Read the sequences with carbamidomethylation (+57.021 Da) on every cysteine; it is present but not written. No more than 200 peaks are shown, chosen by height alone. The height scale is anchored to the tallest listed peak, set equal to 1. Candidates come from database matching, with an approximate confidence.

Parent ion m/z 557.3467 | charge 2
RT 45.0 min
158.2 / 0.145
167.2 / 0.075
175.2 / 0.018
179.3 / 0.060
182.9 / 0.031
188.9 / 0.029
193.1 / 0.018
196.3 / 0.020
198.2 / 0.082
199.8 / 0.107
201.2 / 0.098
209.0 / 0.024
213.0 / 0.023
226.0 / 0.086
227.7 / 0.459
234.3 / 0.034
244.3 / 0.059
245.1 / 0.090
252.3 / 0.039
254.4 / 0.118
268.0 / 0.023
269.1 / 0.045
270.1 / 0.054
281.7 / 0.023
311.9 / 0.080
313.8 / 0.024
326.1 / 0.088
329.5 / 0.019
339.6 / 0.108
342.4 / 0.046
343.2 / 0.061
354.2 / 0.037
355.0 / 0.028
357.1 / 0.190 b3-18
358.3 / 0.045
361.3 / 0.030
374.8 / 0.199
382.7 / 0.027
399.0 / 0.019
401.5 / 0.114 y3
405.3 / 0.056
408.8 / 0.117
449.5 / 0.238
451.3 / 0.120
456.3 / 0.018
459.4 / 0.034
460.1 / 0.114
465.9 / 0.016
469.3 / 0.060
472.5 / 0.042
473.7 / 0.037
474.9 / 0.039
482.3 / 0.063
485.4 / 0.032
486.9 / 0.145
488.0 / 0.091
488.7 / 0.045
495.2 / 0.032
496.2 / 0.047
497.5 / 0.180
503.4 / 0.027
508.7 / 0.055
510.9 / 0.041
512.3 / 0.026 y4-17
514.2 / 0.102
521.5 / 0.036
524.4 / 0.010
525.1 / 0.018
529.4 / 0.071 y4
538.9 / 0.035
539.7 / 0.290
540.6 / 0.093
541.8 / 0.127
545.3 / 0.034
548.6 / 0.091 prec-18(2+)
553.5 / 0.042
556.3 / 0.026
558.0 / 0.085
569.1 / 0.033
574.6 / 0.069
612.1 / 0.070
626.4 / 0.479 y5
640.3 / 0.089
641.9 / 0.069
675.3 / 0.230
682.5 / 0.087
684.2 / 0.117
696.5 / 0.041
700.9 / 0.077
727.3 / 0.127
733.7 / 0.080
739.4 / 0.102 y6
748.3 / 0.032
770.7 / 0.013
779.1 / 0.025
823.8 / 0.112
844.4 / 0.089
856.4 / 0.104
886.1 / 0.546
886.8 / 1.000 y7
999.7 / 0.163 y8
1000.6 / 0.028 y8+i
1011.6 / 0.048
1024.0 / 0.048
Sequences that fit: {"NIFLPQLIR": "99%"}
PTMs: none | Molecular formula: C53H88N14O12 | Calculated mass: 1112.6706 Da | Bond coverage: 6 of 8 | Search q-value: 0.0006 | Protein: Methionine synthase (C8U37_12421, A0A2T5IBA8) | Position in protein: 637-645 | Organism: Trichococcus patagoniensis

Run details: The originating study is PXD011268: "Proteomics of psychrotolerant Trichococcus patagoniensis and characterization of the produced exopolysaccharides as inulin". Species: Trichococcus patagoniensis. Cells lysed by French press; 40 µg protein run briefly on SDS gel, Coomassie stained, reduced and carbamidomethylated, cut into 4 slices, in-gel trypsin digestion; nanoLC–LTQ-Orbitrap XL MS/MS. Experimental condition: strain: DSM 18806T; material: cells; treatment: growth at 30 °C; extract: French press lysate, in-gel tryptic digest; fraction: gel slice a. enzyme=trypsin. Fragmentation was carried out by CID. Fragment masses are of low resolution, good to about 0.5 m/z.